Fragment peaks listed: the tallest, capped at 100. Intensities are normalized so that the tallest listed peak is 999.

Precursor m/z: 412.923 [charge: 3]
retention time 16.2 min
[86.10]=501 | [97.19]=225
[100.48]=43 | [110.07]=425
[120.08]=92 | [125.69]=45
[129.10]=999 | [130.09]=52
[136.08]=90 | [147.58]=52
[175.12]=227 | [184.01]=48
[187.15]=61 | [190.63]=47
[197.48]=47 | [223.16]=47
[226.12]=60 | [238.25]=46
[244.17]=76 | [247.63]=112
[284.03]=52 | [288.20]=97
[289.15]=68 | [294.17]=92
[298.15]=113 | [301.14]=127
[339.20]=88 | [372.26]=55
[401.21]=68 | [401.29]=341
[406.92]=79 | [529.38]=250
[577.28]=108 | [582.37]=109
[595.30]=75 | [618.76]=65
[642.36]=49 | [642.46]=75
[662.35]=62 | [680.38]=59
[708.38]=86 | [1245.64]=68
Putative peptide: RHAETIKILR - near certain
Molecular formula: C54H97N19O14
Monoisotopic mass: 1235.7462 Da
Intensity explained: 49%
Bond coverage: 7 of 9
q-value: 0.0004
Precursor neutral mass: 1235.747 Da
Residues the ladder does not order: R1-H2, A3-E4
Peak labels: 175.12 is y1, 288.20 is y2, 401.29 is y3, 529.38 is y4, 642.46 is y5, 372.26 is y6++, 294.17 is b2, 247.63 is b4++, 595.30 is b5, 298.15 is b5++, 708.38 is b6, 577.28 is b5-H2O, 289.15 is b5-H2O++, 406.92 is prec-H2O+++, 86.10 is immonium L/I, 110.07 is immonium H

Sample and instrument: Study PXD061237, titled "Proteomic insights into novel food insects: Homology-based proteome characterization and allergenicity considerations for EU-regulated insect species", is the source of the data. The sample: material: dried whole insect powder. Digested with trypsin. Measurements were performed with Q Exactive HF as the instrument.